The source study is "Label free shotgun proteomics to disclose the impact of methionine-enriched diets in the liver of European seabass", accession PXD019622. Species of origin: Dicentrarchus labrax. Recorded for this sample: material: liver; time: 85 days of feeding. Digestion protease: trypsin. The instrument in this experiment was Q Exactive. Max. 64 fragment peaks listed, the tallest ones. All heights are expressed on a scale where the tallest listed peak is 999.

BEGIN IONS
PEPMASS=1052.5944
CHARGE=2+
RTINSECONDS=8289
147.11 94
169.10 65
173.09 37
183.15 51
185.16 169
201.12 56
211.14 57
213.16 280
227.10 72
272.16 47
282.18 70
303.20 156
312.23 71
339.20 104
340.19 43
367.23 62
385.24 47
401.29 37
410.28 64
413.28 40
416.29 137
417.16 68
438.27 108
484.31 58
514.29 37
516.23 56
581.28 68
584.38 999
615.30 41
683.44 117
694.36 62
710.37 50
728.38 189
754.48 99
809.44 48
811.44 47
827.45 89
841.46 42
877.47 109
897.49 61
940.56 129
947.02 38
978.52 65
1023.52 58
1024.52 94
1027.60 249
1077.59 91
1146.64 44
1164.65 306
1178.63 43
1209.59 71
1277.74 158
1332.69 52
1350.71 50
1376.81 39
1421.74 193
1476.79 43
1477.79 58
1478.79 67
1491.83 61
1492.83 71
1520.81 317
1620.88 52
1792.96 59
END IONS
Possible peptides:
1. VLVTAEDVLHSWAVPALGVK	99%
Mods: none | Share of listed intensity explained: 72% | Backbone bonds with an ion: 16 of 19 | Precursor neutral mass: 2103.174 Da | Residues whose order the peaks leave open: V1-L2, L9-H10, G18-V19
Matched peaks: y6 = 584.38, b14 = 1520.81, b2 = 213.16, y10 = 1027.60, b13 = 1421.74, b7 = 728.38, a2 = 185.16, y12 = 1277.74, y3 = 303.20, y4 = 416.29, y9 = 940.56, y7 = 683.44, internal-PALGV = 438.27, internal-AVPA = 339.20, y8 = 754.48, y1 = 147.11, b10 = 1077.59, b8 = 827.45, b3 = 312.23, y14 isotope = 1492.83, internal-PAL = 282.18, internal-TAED = 417.16, internal-PA = 169.10, y14 = 1491.83, y17 = 1792.96, b5 = 484.31, internal-VT = 201.12, b12-H2O = 1332.69, y15 = 1620.88, b7-H2O = 710.37, b12 = 1350.71, b15++ = 809.44, internal-LVTA = 385.24, internal-VTA = 272.16, b4 = 413.28, y13 = 1376.81, internal-TA = 173.09